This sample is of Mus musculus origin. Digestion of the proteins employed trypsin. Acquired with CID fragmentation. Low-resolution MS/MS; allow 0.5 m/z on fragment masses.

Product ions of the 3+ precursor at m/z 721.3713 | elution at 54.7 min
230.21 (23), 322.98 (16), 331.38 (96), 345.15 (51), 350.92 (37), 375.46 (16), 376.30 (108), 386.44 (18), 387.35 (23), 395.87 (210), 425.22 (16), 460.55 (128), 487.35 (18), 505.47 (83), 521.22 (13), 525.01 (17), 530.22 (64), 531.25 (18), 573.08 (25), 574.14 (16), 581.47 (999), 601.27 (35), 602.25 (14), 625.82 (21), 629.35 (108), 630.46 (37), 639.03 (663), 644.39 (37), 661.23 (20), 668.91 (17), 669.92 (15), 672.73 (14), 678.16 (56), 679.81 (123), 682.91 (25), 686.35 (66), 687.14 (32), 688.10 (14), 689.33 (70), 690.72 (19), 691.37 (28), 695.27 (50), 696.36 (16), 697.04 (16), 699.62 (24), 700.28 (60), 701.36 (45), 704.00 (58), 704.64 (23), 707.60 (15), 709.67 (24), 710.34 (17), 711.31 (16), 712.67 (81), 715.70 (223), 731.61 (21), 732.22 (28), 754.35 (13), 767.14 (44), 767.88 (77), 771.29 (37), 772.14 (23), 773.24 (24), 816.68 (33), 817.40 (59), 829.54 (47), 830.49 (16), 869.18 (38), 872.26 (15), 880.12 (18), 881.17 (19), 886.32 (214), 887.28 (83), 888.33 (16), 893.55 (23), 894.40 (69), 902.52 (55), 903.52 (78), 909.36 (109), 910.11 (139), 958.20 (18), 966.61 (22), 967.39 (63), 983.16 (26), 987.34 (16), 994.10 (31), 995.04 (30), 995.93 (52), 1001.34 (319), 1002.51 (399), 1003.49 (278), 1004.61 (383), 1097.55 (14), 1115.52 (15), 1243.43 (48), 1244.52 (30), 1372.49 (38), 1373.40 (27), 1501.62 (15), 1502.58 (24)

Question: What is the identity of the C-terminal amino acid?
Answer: Lysine, K.

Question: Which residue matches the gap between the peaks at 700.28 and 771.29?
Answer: The spacing comes out at 71.01. That corresponds to alanine (A), residue mass 71.04.

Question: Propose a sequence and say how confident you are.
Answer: [+229.1629]-DGQVAADDLEEEREK[+229.1629] (99%)

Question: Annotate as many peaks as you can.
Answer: 581.47 y7 2+, 639.03 y8 2+, 1001.34 b8, 715.70 p-H2O 3+, 886.32 b7, 395.87 y4 2+, 460.55 y5 2+, 909.36 y14 2+, 629.35 b4, 376.30 y1, 331.38 y3 2+, 505.47 y2, 887.28 b7 iso1, 530.22 b3, 700.28 b5, 902.52 y5-NH3, 345.15 b1, 1243.43 b10, 829.54 b13 2+, 1372.49 b11, 771.29 b6, 630.46 b4 iso1, 644.39 y3-NH3, 1244.52 b10 iso1, 1373.40 b11 iso1, 772.14 b6 iso1, 531.25 b3 iso1

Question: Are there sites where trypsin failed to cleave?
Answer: The peptide has 1, after R13.

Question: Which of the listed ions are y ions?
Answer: y1, y2, y3, y4, y5, y7, y8 and y14.